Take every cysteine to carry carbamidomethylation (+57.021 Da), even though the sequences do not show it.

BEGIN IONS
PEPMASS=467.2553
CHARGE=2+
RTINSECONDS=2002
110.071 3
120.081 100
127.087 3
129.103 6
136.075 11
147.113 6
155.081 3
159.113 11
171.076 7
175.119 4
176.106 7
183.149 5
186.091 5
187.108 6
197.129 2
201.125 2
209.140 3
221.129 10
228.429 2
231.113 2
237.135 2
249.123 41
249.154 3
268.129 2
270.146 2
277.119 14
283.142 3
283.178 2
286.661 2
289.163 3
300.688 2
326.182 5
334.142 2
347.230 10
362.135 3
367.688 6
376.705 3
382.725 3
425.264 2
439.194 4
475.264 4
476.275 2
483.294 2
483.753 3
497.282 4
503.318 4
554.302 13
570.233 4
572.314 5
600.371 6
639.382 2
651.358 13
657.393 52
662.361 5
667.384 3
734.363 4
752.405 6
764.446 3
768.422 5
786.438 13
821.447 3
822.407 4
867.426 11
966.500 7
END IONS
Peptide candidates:
- FEGPGVSLK | very high, 99%
PTMs: none
Monoisotopic mass: 932.4967 Da
Precursor mass error: -0.7 ppm
Bond coverage: 6 of 8
Organism: Rattus norvegicus
Peaks accounted for: 120.081 Imm-F; 127.087 int GP-CO; 129.103 y(1)-H2O; 147.113 y(1); 155.081 int GP; 159.113 int VS-CO; 187.108 int VS; 201.125 int SL; 249.123 a(2); 277.119 b(2); 300.688 y(6) 2+; 334.142 b(3); 347.230 y(3); 503.318 y(5); 600.371 y(6); 639.382 y(7)-H2O; 657.393 y(7); 768.422 y(8)-H2O; 786.438 y(8)

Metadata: The sample originates from Rattus norvegicus. Sample details: material: decellularized polycaprolactone fiber reinforced biotube. The digesting enzyme was trypsin. Tandem mass spectra were obtained on Orbitrap Fusion by means of HCD fragmentation.